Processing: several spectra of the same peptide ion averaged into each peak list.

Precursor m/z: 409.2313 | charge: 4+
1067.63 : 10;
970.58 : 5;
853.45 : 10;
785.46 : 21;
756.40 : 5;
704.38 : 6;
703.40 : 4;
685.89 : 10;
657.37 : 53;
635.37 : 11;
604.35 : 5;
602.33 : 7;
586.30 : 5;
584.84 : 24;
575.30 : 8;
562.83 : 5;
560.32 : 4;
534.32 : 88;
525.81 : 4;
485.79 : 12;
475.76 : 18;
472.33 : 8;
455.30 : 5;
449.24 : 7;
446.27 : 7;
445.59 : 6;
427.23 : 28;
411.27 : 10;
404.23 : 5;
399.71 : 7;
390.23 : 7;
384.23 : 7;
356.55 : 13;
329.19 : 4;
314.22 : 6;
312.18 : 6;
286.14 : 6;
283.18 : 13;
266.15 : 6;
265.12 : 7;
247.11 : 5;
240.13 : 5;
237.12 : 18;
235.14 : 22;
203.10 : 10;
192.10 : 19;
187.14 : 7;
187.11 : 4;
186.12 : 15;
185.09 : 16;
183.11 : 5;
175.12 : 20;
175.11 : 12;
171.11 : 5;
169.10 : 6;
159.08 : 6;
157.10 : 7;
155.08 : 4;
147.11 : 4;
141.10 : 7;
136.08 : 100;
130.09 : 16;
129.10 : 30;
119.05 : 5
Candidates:
#1 KLNVQTPPGLHHHR (0.99)
Formula: C72H116N26O18
Calculated monoisotopic mass: 1632.8961 Da
Matched intensity: 14%
Organism: Escherichia coli
Residues the ladder does not order: K1-V4, Q5-T6, G9-L10
Marked peaks: y1 = 175.12, y2 = 312.18, y3 = 449.24, y4 = 586.30, y6 = 756.40, y7 = 853.45, y7++ = 427.23, y8++ = 475.76, b4 = 455.30, b5-H2O++ = 283.18

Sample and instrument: The sample analysed here came from Escherichia coli. Fragmentation mode: HCD.